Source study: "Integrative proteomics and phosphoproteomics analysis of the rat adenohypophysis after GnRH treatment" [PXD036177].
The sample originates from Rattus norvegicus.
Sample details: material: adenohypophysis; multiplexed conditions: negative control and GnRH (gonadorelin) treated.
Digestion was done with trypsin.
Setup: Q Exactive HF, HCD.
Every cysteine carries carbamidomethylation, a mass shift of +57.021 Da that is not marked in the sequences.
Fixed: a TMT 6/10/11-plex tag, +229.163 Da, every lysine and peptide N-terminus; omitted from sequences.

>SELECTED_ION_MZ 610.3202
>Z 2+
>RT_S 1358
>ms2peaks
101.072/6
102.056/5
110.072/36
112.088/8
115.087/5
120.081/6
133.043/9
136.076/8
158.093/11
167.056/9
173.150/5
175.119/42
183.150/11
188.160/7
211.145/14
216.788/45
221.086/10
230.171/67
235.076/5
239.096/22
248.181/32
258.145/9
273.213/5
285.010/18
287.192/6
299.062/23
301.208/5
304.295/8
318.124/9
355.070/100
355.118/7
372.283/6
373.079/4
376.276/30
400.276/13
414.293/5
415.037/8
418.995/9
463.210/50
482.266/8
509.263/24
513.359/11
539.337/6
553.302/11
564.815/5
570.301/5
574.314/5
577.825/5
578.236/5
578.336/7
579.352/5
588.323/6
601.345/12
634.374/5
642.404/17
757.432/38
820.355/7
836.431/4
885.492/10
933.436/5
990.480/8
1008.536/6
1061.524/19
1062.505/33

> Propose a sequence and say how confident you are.
GILEDQCR 99%

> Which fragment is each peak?
175.119	y1
463.210	y3
578.236	y4
820.355	y6
287.192	b1
400.276	b2
513.359	b3
642.404	b4
757.432	b5
885.492	b6
158.093	y1-NH3
318.124	y2-NH3
372.283	a2
101.072	immonium Q
102.056	immonium E
112.088	immonium R-NH3
133.043	immonium C(cam)
230.171	cleaved tag

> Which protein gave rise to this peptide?
Probable inactive tRNA-specific adenosine deaminase-like protein 3 (Adat3, Q561R2), residues 336 to 343.

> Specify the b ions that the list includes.
b1, b2, b3, b4, b5 and b6.